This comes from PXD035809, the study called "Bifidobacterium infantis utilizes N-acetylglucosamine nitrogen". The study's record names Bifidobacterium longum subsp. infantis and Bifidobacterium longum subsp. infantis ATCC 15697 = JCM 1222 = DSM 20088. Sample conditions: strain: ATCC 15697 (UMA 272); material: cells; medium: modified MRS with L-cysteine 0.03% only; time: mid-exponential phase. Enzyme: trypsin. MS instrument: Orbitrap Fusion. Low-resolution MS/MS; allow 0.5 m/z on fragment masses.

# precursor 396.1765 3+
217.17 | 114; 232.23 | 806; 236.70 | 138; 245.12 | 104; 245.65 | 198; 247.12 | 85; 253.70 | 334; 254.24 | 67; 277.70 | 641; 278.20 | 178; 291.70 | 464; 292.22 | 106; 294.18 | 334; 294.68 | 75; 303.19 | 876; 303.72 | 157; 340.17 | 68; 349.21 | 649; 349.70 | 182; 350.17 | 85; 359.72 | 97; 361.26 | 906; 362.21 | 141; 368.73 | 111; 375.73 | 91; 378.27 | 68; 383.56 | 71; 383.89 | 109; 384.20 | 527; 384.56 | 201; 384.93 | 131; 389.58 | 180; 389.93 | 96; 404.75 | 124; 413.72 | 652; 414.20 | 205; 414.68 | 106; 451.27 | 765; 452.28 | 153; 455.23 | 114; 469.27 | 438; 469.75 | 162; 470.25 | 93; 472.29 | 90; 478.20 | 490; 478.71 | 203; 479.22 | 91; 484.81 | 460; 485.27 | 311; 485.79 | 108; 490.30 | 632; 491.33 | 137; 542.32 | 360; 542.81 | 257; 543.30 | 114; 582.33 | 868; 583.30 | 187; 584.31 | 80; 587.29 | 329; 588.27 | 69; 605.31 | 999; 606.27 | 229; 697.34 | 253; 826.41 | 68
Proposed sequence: AHEIMDEEGR
Confidence: confident
Elemental formula: C47H75N15O19S; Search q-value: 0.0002; Residues whose order the peaks leave open: A1-I4, G9-R10
Peak labels:
217.17 | 114 n/a; 232.23 | 806 y(2); 236.70 | 138 n/a; 245.12 | 104 n/a; 245.65 | 198 y(4)^2+; 247.12 | 85 n/a; 253.70 | 334 n/a; 254.24 | 67 n/a; 277.70 | 641 n/a; 278.20 | 178 n/a; 291.70 | 464 b(5)^2+; 292.22 | 106 n/a; 294.18 | 334 n/a; 294.68 | 75 n/a; 303.19 | 876 y(5)^2+; 303.72 | 157 n/a; 340.17 | 68 b(6)-18^2+; 349.21 | 649 b(6)^2+; 349.70 | 182 n/a; 350.17 | 85 n/a; 359.72 | 97 n/a; 361.26 | 906 y(3); 362.21 | 141 y(3) M+1; 368.73 | 111 y(6)^2+; 375.73 | 91 n/a; 378.27 | 68 n/a; 383.56 | 71 n/a; 383.89 | 109 n/a; 384.20 | 527 n/a; 384.56 | 201 n/a; 384.93 | 131 n/a; 389.58 | 180 n/a; 389.93 | 96 n/a; 404.75 | 124 b(7)-18^2+; 413.72 | 652 b(7)^2+; 414.20 | 205 n/a; 414.68 | 106 n/a; 451.27 | 765 b(4); 452.28 | 153 b(4) M+1; 455.23 | 114 n/a; 469.27 | 438 n/a; 469.75 | 162 n/a; 470.25 | 93 n/a; 472.29 | 90 y(4)-18; 478.20 | 490 b(8)^2+; 478.71 | 203 n/a; 479.22 | 91 n/a; 484.81 | 460 n/a; 485.27 | 311 n/a; 485.79 | 108 n/a; 490.30 | 632 y(4); 491.33 | 137 y(4) M+1; 542.32 | 360 n/a; 542.81 | 257 n/a; 543.30 | 114 n/a; 582.33 | 868 b(5); 583.30 | 187 b(5) M+1; 584.31 | 80 n/a; 587.29 | 329 n/a; 588.27 | 69 n/a; 605.31 | 999 y(5); 606.27 | 229 y(5) M+1; 697.34 | 253 b(6); 826.41 | 68 b(7)